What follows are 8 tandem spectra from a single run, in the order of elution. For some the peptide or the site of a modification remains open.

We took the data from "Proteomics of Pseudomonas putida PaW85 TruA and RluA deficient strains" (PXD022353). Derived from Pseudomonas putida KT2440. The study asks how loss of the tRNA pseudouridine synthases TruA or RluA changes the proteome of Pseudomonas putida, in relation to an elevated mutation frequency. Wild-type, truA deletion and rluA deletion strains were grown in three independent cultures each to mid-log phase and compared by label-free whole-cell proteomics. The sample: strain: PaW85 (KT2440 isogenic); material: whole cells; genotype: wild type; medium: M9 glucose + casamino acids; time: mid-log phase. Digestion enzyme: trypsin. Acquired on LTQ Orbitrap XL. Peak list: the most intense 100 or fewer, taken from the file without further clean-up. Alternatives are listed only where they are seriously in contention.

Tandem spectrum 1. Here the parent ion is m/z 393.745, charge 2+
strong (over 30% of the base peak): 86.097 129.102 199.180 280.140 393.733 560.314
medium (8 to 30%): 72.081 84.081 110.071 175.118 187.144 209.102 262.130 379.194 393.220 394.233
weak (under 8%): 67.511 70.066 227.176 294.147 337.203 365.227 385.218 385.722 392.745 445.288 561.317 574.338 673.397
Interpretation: LLDAARK
Reliability: toss-up
Matched peaks: 84.081 = imm K-NH3, 86.097 = imm L/I, 129.102 = y1-H2O, 199.180 = a2, 227.176 = b2, 337.203 = y6++, 445.288 = y4, 560.314 = y5, 561.317 = y5 iso1, 673.397 = y6

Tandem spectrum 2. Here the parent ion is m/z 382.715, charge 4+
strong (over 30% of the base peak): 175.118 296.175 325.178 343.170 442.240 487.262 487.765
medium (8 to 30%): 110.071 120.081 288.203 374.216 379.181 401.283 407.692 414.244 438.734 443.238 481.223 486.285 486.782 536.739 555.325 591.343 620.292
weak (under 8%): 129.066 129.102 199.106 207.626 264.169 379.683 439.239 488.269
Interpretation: ARDVLPEGVPYRR
Reliability: very likely
Intensity explained: 71%
Matched peaks: 175.118 = y1, 296.175 = y4++, 325.178 = y8+++, 343.170 = b3, 374.216 = y6++, 414.244 = a4, 438.734 = y7++, 439.239 = y7++ iso1, 442.240 = b4, 487.262 = y8++, 487.765 = y8++ iso1, 488.269 = y8++ iso2, 555.325 = b5, 591.343 = y4

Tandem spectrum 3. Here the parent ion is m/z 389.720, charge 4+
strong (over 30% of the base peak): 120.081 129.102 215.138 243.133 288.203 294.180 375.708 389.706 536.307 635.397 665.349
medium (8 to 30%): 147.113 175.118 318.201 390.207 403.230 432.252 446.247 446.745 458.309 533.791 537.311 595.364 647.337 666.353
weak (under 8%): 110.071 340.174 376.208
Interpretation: TITSNHPGLAYLLR
Reliability: likely
Matched peaks: 110.071 = imm H, 175.118 = y1, 215.138 = b2, 288.203 = y2, 318.201 = y5++, 635.397 = y5

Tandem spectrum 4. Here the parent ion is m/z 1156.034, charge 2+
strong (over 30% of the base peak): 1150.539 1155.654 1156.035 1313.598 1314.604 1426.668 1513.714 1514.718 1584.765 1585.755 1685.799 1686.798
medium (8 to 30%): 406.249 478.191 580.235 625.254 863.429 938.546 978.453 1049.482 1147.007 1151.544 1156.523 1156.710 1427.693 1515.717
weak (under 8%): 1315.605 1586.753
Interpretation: unknown
Some peaks fit a peptide that may have been co-isolated: FTDNFTASLYTADNEDVMKK [z=2] - 406.249 = y3, 478.191 = b4, 863.429 = y7, 978.453 = y8, 1150.539 = y10, 1313.598 = y11, 1513.714 = y13, 1584.765 = y14, 1685.799 = y15

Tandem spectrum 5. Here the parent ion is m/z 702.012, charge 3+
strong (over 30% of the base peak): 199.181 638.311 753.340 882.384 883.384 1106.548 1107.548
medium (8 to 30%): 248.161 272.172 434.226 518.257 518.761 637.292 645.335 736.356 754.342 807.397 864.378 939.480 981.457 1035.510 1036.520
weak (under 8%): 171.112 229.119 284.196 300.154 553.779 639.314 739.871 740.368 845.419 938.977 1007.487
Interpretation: no reliable match

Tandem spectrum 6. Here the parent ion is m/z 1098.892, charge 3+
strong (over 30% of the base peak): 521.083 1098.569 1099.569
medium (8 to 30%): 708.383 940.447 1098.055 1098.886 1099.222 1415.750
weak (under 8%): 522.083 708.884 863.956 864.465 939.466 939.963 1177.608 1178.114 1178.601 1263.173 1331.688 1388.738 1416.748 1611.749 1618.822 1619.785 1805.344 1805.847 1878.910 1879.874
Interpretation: RDGHILVGSTLEHEGYDKTPTEVALQC[+57.0215]LR
Reliability: long shot
Alternatives: SMVEWHGIPFFHVPVDPKDKAPAFAEVSR as its M+1 isotope (long shot)
Matched peaks (first sequence): 708.383 = b13++, 708.884 = b13++ iso1, 940.447 = b17++, 1098.886 = precursor+++, 1099.222 = precursor+++ iso1, 1415.750 = b13, 1416.748 = b13 iso1, 1879.874 = b17

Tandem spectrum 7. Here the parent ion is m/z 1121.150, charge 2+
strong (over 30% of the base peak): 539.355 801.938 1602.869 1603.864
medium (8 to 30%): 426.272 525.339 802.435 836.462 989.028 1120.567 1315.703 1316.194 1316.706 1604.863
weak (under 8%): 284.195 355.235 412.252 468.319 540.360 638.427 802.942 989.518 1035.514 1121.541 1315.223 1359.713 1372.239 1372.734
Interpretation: GAILALVITVVMAPLWFRDR
Reliability: toss-up
Alternatives: AVLIAAVPPLMVQTPGNPGGLPK as its M+1 isotope (long shot)
Matched peaks (first sequence): 284.195 = internal ALV, 355.235 = b4, 426.272 = b5, 539.355 = b6, 540.360 = b6 iso1, 638.427 = b7

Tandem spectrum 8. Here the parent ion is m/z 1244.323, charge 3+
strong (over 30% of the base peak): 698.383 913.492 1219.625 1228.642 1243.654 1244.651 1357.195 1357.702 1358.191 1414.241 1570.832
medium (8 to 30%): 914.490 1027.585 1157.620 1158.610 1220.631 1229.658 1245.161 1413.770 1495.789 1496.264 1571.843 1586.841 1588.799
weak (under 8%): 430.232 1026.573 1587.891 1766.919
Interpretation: unassigned